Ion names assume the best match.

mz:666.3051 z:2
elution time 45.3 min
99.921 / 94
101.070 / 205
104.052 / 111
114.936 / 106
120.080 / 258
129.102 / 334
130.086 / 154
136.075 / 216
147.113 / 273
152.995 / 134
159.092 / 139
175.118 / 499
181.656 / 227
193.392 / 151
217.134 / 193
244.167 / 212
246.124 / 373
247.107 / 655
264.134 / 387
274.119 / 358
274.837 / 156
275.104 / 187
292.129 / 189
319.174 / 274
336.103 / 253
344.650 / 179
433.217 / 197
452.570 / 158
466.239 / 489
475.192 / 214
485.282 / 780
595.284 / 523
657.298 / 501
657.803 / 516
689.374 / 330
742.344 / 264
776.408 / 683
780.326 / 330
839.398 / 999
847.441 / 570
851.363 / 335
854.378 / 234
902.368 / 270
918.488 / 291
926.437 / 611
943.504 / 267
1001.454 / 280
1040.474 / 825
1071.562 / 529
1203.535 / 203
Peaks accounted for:
y7+ 839.398
y9+ 1040.474
y8+ 926.437
y5+ 595.284
prec-NH3++ 657.803
prec-H2O++ 657.298
y1+ 175.118
y4+ 466.239
a2+ 264.134
b2-H2O+ 274.119
y3+ 319.174
y6+ 742.344
imm(F) 120.080
imm(Y) 136.075
b4-H2O+ 475.192
a1+ 101.070
y10+ 1203.535
b2+ 292.129
b2-NH3+ 275.104
Proposed peptide: QYNSPFEFSGR [very high]
Molecular formula: C60H82N16O19; Precursor mass error: +1.1 ppm; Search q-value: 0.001; Taxon: Arabidopsis thaliana; Termini: one end was not made by the enzyme

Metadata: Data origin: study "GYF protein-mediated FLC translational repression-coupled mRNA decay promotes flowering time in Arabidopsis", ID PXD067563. Organism(s): Arabidopsis thaliana. Experimental condition: material: seedlings; time: 1 week old; genotype: wild type; treatment: GFP-Trap pull-down; extract: GFP-Trap immunoprecipitate, on-bead digest. Digestion of the proteins employed trypsin. The spectra come from Orbitrap Eclipse, and fragmentation was by HCD.